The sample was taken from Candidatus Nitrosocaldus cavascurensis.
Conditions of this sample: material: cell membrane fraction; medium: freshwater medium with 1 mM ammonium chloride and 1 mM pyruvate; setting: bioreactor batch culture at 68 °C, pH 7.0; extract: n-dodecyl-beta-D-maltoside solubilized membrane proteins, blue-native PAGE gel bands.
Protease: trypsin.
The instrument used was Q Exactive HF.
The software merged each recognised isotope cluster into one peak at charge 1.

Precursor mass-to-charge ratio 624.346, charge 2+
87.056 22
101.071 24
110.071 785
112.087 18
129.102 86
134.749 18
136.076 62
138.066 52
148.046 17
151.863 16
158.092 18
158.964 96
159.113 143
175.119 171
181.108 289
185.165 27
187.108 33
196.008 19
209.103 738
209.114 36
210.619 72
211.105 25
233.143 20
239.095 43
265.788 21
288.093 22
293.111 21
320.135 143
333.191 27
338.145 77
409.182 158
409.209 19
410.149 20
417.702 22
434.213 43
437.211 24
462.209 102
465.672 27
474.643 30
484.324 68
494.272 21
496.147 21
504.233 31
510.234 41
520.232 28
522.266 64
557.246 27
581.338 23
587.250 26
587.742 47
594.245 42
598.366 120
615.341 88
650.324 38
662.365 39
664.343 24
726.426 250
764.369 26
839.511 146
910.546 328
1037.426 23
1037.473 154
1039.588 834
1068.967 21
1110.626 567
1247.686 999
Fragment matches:
175.119,y1
484.324,y4
598.366,y5
726.426,y6
839.511,y7
910.546,y8
1039.588,y9
1110.626,y10
209.103,b2
338.145,b3
409.182,b4
522.266,b5
650.324,b6
764.369,b7
158.092,y1-NH3
581.338,y5-NH3
320.135,b3-H2O
181.108,a2
494.272,a5
615.341,prec-H2O²⁺
1247.686,prec
87.056,imm(N)
101.071,imm(Q)
110.071,imm(H)
112.087,imm(R-NH3)
Best hit: HAEAIQNPVIR - 99%
Monoisotopic mass: 1246.6782 Da | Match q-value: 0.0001 | Source protein: Putative membrane protein (NCAV_0243, A0A2K5AP76) | Location: 195-205 | Neutral mass: 1246.677 Da | Order taken from the database: P8-I10